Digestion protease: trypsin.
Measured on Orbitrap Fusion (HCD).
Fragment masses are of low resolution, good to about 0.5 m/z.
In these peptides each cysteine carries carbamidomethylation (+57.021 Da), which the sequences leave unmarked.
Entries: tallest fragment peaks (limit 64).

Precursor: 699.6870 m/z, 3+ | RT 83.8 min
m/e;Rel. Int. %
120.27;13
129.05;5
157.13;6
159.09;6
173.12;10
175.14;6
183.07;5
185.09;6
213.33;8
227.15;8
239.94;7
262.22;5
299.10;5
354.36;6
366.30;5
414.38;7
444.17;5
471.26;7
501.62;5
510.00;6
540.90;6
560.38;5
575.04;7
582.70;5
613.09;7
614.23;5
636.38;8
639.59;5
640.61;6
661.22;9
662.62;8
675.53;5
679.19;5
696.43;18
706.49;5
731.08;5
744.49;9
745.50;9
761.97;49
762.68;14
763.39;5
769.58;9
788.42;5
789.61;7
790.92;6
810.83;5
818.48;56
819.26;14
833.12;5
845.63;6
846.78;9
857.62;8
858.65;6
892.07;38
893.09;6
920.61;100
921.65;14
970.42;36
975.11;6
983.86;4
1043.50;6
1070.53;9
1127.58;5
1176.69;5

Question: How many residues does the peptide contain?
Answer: Number of residues: 18.

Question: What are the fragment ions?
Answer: y1+ at 175.14; y7+ at 845.63; y10++ at 639.59; y11++ at 696.43; y12++ at 761.97; y13++ at 818.48; y14++ at 892.07; y15++ at 920.61; y16++ at 970.42; b2+ at 159.09; b7+ at 706.49; y1-H2O+ at 157.13; b5-H2O+ at 444.17; imm. F at 120.27

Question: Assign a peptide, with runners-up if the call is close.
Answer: GTVGFLMNEFREEGLLER [very high, 99%]

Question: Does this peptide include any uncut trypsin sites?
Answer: 1, C-terminal to R11.